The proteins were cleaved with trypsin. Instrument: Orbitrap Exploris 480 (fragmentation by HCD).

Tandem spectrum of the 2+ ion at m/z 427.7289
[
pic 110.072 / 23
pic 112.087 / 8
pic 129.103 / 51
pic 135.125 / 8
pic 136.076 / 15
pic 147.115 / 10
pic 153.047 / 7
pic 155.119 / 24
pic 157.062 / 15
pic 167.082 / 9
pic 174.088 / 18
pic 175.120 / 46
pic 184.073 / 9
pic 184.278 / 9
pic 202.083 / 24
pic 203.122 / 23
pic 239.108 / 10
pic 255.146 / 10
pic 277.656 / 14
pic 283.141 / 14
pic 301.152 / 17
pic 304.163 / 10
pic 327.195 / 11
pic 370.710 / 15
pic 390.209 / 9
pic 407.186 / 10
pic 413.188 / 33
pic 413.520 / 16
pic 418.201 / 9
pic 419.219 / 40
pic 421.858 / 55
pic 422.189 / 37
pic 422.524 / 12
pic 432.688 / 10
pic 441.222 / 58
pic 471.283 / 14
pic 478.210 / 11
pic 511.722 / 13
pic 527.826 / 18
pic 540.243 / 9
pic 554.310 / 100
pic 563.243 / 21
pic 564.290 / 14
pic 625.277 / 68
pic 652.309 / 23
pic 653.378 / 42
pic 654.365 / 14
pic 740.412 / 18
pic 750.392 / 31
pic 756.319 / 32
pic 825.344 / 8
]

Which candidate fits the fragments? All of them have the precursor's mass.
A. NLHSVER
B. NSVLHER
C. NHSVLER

B

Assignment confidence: 99%
Ions assigned: 175.12 y1, 304.16 y2, 441.22 y3, 554.31 y4, 277.66 y4++, 653.38 y5, 327.20 y5++, 740.41 y6, 370.71 y6++, 202.08 b2, 301.15 b3, 184.07 b2-H2O, 283.14 b3-H2O, 174.09 a2, 419.22 precursor-NH3++, 110.07 immonium H, 112.09 immonium R-NH3